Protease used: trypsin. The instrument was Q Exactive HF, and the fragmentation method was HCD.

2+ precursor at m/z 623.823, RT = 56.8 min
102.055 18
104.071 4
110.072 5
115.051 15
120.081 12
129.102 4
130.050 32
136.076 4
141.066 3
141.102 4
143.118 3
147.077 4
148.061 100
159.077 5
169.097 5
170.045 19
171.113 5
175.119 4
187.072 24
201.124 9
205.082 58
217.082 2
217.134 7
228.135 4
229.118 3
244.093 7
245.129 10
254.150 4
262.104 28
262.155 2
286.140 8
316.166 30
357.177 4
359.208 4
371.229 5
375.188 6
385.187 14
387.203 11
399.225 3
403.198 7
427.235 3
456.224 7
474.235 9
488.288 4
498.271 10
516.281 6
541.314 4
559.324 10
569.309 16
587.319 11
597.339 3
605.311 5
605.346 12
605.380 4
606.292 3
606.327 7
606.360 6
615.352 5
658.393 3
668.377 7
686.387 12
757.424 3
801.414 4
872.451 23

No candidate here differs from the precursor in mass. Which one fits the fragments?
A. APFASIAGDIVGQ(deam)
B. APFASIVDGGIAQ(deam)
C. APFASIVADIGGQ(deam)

Choose C, APFASIVADIGGQ(deam).

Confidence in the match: almost certain
Identified fragments: y1 at 148.061; y2 at 205.082; y3 at 262.104; y4 at 375.188; b2 at 169.097; b3 at 316.166; b4 at 387.203; b5 at 474.235; b6 at 587.319; b7 at 686.387; b8 at 757.424; b9 at 872.451; y1-H2O at 130.050; y2-H2O at 187.072; y3-H2O at 244.093; y4-H2O at 357.177; b5-H2O at 456.224; b6-H2O at 569.309; b7-H2O at 668.377; a2 at 141.102; a4 at 359.208; a6 at 559.324; a7 at 658.393; internal-GG at 115.051; internal-AS-H2O at 141.066; internal-VA-CO at 143.118; internal-AS at 159.077; internal-VA at 171.113; internal-SI at 201.124; internal-PF-CO at 217.134; internal-IGG at 228.135; internal-DI at 229.118; internal-PF at 245.129; internal-VAD at 286.140; internal-ASIV at 371.229; internal-IVAD at 399.225; internal-PFAS at 403.198; internal-PFASI at 516.281; internal-PFASIV at 615.352; Imm-F at 120.081